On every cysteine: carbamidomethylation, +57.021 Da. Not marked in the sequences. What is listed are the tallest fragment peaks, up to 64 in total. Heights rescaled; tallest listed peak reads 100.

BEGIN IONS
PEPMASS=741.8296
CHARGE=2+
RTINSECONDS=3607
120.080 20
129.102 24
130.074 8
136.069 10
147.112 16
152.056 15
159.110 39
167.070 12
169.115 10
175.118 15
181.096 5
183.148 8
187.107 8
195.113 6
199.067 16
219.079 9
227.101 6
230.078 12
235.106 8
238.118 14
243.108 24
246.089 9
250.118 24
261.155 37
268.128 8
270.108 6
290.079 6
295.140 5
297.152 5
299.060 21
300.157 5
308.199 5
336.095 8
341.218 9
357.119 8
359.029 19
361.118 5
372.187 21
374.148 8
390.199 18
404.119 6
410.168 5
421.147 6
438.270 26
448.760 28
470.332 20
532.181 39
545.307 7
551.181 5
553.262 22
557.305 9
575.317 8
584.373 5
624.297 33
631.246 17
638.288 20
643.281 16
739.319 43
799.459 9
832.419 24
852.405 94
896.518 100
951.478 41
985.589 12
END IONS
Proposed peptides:
1. [+43.0058]-DMNQVLDAYENK [90%]
Mods: carbamylation on the N-terminus; Precursor error: -0.7 ppm; Backbone bonds with an ion: 10 of 11; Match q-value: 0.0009; From protein: Tryptophan--tRNA ligase, cytoplasmic (WARS1, P23381); Protein positions: 142-153; Protein's organism: Homo sapiens; Measured neutral mass: 1481.645 Da; Order not shown by the fragments: D1-M2
Explained peaks:
| m/z | ion |
|---|---|
| 852.405 | y7 |
| 739.319 | y6 |
| 951.478 | y8 |
| 532.181 | b4 |
| 261.155 | y2 |
| 624.297 | y5 |
| 129.102 | y1-H2O |
| 553.262 | y4 |
| 372.187 | y3-H2O |
| 390.199 | y3 |
| 631.246 | b5 |
| 147.112 | y1 |
| 341.218 | int. QVL |
| 374.148 | int. MNQ |
| 404.119 | b3 |
| 290.079 | b2 |
| 300.157 | int. LDA |

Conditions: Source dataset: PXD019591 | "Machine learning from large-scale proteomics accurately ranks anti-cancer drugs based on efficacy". The analysed material came from Homo sapiens. Protease: trypsin. The mass spectrometer used for acquisition was Q Exactive Plus.